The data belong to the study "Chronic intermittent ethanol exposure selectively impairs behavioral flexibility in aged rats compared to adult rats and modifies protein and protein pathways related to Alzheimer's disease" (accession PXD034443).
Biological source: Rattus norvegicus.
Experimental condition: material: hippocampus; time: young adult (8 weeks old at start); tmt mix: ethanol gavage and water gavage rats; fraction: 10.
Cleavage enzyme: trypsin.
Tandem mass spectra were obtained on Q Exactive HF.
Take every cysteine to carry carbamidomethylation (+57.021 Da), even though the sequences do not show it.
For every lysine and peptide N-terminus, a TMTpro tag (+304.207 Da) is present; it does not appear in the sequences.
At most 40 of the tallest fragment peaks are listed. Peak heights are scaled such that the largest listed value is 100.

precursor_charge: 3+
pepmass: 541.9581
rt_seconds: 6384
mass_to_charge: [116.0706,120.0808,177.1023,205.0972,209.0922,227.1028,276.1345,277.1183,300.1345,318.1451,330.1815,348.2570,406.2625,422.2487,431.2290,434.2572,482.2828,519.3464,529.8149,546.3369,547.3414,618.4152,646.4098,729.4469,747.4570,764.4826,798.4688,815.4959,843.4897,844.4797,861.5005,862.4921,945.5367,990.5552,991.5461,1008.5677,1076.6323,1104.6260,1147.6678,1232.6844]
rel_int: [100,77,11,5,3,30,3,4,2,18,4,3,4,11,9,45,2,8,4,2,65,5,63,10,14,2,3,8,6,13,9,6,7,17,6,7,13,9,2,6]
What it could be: no reliable match
Neutral mass: 1622.852 Da